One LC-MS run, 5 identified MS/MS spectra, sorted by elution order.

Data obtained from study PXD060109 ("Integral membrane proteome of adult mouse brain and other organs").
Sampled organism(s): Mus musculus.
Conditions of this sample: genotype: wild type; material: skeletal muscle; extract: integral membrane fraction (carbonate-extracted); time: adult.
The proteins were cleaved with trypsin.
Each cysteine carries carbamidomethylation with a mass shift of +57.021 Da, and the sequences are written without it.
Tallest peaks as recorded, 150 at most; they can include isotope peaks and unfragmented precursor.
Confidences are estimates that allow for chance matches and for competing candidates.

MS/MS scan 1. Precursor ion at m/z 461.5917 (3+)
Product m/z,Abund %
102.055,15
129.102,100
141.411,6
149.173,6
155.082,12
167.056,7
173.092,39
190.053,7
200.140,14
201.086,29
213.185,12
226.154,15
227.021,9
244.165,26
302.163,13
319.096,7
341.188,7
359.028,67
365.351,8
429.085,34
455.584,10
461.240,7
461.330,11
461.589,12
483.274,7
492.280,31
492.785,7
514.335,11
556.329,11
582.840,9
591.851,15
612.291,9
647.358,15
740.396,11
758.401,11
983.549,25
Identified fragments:
244.165  y2 +PK
514.335  y5 +AAK
758.401  y7 +DE
983.549  y9 +PK
492.280  y9^2
556.329  y10^2 +K
591.851  y11^2 +A
201.086  b2 +AE
740.396  b7
129.102  y1-H2O
226.154  y2-H2O
483.274  y9-H2O^2
582.840  y11-H2O^2
647.358  y12-H2O^2
173.092  a2
455.584  parent-H2O^3
461.589  parent^3
200.140  int AK
102.055  imm E
492.785  y9^2+i
Leading candidate: AEAKPKDEAAKPK
Estimated probability: 0.99

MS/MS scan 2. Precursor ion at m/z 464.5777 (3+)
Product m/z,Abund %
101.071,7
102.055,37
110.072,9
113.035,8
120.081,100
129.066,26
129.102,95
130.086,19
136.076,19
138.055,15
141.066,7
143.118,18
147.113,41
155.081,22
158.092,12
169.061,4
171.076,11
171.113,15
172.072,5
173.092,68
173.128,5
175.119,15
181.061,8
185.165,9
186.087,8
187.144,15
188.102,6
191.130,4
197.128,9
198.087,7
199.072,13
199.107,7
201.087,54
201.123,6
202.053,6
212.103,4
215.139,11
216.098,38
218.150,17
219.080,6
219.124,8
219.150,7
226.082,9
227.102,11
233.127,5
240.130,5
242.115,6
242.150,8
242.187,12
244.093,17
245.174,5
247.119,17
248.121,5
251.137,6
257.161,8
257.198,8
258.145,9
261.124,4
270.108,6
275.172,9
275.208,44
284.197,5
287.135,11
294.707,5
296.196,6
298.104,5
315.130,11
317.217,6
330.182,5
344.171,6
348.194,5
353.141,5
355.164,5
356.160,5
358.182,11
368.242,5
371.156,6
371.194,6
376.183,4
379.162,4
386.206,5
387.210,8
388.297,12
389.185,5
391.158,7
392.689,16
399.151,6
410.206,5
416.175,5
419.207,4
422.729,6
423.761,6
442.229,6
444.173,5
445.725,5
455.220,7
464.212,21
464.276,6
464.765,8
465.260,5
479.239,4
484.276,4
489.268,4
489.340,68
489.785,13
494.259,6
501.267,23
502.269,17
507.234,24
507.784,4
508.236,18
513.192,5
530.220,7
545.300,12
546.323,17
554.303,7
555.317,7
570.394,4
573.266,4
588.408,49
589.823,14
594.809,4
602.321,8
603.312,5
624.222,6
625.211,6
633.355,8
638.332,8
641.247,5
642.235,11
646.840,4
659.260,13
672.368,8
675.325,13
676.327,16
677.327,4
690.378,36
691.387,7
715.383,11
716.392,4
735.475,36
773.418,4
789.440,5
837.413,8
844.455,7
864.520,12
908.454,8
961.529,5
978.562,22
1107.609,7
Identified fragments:
147.113  y1 +K
218.150  y2 +A
317.217  y3 +V
546.323  y6 +GTA
633.355  y7 +S
690.378  y8 +G
837.413  y9 +M(ox)
419.207  y9^2
908.454  y10 +A
201.087  b2 +AE
371.194  b4 +IG
484.276  b5 +I
555.317  b6 +A
129.102  y1-H2O
130.086  y1-NH3
201.123  y2-NH3
672.368  y8-H2O
773.418  y9-CH4SO
387.210  y9-CH4SO^2
410.206  y9-H2O^2
844.455  y10-CH4SO
445.725  y10-H2O^2
173.092  a2
102.055  imm E
691.387  y8+i
Leading candidate: AEIGIAM(ox)GSGTAVAK
Estimated probability: 0.99
Looks chimeric with: TNAENEFVTIKK/3 at m/z 465.25, with b2 216.098, y2 275.208, b3 287.135, b4 416.175, y4 489.340, b5 530.220, y5 588.408, b6 659.260, y6 735.475, y7 864.520, y8 978.562, y9 1107.609

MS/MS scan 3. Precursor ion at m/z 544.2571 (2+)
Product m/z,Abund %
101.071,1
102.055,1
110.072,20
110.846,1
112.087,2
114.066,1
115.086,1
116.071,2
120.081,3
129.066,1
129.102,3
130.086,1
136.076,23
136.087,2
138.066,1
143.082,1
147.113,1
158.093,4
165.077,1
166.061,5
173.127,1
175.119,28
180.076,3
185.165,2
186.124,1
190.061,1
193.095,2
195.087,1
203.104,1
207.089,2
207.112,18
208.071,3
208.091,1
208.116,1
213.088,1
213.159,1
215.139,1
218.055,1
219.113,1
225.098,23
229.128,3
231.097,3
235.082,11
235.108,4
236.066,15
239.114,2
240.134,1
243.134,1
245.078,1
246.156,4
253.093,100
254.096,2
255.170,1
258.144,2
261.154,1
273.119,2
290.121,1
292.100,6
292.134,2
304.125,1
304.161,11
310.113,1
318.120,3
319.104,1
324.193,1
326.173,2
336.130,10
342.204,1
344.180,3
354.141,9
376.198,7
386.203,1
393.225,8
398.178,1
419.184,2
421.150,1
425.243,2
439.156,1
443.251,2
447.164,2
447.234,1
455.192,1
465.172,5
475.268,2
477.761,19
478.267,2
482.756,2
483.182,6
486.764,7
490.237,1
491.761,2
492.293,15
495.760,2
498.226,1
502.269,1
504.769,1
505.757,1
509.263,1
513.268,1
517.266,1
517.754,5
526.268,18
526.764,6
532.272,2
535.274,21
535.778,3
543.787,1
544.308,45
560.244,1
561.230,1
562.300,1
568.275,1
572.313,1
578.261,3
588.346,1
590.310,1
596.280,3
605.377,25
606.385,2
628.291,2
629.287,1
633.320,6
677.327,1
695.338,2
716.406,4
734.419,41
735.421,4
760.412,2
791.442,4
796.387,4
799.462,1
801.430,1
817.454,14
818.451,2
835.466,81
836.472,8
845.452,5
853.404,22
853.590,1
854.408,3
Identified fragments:
175.119  y1 +R
304.161  y2 +E
419.184  y3 +D
532.272  y4 +L
633.320  y5 +T
796.387  y6 +Y
853.404  y7 +G
235.108  b2 +AY
455.192  b4 +GY
158.093  y1-NH3
207.112  a2
102.055  imm E
112.087  imm R-NH3
136.076  imm Y
208.116  a2+i
854.408  y7+i
Leading candidate: AYGYTLDER
Estimated probability: 0.99
Looks chimeric with: DHTEIVFAR/2 at m/z 544.28, with y2 246.156, b2 253.093, b3 354.141, y3 393.225, b4 483.182, y4 492.293, y5 605.377, b6 695.338, y6 734.419, y7 835.466

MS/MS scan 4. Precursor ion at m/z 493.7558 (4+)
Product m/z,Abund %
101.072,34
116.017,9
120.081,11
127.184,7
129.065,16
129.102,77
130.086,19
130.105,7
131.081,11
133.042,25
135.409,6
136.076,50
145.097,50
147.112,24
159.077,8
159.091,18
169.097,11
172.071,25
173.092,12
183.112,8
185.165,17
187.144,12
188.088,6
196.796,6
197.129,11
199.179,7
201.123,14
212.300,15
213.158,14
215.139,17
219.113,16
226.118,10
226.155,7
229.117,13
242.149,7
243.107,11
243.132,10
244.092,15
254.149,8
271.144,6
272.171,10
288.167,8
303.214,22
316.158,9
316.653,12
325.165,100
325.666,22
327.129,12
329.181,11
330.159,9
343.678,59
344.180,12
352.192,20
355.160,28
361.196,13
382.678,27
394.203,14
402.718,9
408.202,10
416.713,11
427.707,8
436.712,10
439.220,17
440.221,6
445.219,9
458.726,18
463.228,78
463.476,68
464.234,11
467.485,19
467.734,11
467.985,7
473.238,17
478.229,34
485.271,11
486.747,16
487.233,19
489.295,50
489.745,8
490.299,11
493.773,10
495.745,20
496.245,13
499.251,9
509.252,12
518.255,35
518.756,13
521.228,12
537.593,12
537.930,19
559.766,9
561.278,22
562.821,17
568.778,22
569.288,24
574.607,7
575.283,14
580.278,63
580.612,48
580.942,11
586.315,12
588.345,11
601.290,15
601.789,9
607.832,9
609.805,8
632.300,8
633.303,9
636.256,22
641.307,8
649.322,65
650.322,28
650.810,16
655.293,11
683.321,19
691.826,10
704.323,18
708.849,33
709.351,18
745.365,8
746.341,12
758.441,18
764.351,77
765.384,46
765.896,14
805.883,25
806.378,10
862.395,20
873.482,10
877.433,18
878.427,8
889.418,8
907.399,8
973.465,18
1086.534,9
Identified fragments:
147.112  y1 +K
439.220  y3 +YE
973.465  y7
487.233  y7^2
325.165  y7^3
1086.534  y8 +L
607.832  y9^2 +K
708.849  y11^2 +SD
765.384  y12^2 +L
173.092  b2 +TA
129.102  y1-H2O
130.086  y1-NH3
478.229  y7-H2O^2
327.129  b4-NH3
145.097  a2
243.107  int AGN
136.076  imm Y
130.105  y1-H2O+i
440.221  y3+i
709.351  y11^2+i
Leading candidate: TAGNVLSDKLYKENYEK
Estimated probability: 0.99

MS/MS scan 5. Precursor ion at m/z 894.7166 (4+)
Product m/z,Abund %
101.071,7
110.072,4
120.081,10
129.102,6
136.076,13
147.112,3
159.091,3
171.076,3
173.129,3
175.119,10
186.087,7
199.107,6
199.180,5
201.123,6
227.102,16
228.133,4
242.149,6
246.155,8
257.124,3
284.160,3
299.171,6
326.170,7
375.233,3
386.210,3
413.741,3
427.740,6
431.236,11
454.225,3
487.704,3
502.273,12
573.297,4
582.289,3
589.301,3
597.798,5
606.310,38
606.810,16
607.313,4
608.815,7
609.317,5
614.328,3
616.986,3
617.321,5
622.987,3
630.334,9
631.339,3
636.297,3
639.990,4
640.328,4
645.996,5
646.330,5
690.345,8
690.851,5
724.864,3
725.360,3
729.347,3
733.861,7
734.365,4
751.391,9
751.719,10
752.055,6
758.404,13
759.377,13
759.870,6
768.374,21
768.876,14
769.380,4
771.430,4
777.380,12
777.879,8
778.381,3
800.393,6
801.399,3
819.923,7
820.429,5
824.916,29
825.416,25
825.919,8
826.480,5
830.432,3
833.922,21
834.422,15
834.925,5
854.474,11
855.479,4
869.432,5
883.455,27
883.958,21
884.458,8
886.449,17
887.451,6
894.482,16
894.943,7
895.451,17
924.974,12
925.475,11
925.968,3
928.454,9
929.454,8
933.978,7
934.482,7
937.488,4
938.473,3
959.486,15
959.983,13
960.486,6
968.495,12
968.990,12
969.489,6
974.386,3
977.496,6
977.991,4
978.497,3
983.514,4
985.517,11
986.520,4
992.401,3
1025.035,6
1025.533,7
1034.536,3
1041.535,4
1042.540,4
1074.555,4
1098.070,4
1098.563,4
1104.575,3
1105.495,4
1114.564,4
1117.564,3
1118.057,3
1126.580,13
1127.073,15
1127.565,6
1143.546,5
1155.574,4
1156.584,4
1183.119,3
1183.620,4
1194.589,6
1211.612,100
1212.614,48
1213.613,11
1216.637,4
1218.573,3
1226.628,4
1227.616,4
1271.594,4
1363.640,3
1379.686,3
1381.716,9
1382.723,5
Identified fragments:
175.119  y1 +R
246.155  y2 +A
431.236  y4 +GQ
502.273  y5 +A
630.334  y6 +Q
886.449  y8 +QQ
985.517  y9 +V
1114.564  y10 +E
1211.612  y11 +P
606.310  y11^2
1381.716  y13 +GL
937.488  b8
1074.555  b9 +H
573.297  b10^2 +A
1216.637  b11 +A
608.815  b11^2
1379.686  b12 +Y
690.345  b12^2
733.861  b13^2 +S
777.380  b14^2 +S
833.922  b15^2 +L
883.455  b16^2 +V
589.301  b16^3
933.978  b17^2 +T
622.987  b17^3
977.496  b18^2 +S
1098.070  b20^2 +LQ
1126.580  b21^2 +G
751.391  b21^3
1183.119  b22^2 +L
869.432  y8-NH3
968.495  y9-NH3
1194.589  y11-NH3
597.798  y11-NH3^2
724.864  b13-H2O^2
768.374  b14-H2O^2
824.916  b15-H2O^2
924.974  b17-H2O^2
1025.035  b19-H2O^2
1117.564  b21-H2O^2
173.129  int SL-CO
186.087  int QG
199.107  int PE-CO
201.123  int SL
227.102  int PE
228.133  int VQ
242.149  int QL
257.124  int QQ
299.171  int LQG
326.170  int PEV
582.289  int PEVQQ
101.071  imm Q
110.072  imm H
136.076  imm Y
606.810  y11^2+i
607.313  y11^2+2i
609.317  b11^2+i
631.339  y6+i
690.851  b12^2+i
725.360  b13-H2O^2+i
734.365  b13^2+i
751.719  b21^3+i
752.055  b21^3+2i
768.876  b14-H2O^2+i
769.380  b14-H2O^2+2i
777.879  b14^2+i
778.381  b14^2+2i
825.416  b15-H2O^2+i
825.919  b15-H2O^2+2i
834.422  b15^2+i
834.925  b15^2+2i
883.958  b16^2+i
884.458  b16^2+2i
887.451  y8+i
925.475  b17-H2O^2+i
925.968  b17-H2O^2+2i
934.482  b17^2+i
969.489  y9-NH3+i
977.991  b18^2+i
978.497  b18^2+2i
986.520  y9+i
1025.533  b19-H2O^2+i
1098.563  b20^2+i
1118.057  b21-H2O^2+i
1127.073  b21^2+i
1127.565  b21^2+2i
1183.620  b22^2+i
1212.614  y11+i
1213.613  y11+2i
1382.723  y13+i
Leading candidate: LCTLAHQLHAAYSSLVTSLQGLPEVQQQAGQAR
Estimated probability: 0.99